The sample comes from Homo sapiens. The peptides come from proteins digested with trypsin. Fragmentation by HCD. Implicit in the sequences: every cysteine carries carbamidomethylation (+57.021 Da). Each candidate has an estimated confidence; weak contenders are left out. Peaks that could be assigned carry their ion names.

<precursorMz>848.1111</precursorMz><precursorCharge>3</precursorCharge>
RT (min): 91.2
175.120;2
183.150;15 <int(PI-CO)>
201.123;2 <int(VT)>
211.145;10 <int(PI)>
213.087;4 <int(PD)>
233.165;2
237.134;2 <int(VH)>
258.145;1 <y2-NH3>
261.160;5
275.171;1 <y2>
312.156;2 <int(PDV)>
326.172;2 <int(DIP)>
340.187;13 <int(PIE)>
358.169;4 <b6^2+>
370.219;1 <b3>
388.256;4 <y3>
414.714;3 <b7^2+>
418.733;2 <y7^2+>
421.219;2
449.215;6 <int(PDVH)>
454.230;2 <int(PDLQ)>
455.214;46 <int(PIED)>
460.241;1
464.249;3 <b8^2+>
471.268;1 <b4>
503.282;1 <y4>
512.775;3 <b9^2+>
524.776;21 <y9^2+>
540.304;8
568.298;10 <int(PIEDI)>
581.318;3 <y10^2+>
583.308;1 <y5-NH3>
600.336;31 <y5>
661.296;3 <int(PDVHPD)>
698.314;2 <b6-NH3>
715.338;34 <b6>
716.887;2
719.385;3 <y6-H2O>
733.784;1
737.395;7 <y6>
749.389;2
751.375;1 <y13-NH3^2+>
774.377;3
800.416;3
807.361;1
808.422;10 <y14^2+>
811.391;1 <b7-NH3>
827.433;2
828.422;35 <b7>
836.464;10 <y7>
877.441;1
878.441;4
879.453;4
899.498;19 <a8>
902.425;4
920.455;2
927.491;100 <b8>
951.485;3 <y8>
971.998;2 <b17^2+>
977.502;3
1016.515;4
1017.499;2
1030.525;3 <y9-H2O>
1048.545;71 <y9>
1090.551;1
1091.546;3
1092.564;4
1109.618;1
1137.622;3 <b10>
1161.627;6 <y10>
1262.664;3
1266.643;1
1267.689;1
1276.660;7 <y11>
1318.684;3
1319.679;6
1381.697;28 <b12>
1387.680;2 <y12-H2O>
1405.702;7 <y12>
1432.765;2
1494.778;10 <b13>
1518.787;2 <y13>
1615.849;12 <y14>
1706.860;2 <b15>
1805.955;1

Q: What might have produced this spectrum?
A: RNVTEDLVPIEDIPDVHPDLQK, 99%

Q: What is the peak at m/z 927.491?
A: mz=927.491; ion=b8; description=the first 8 residues (RNVTEDLV), charge 1+

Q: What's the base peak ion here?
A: m/z 927.491 represents b8, namely the first 8 residues (RNVTEDLV), charge 1+.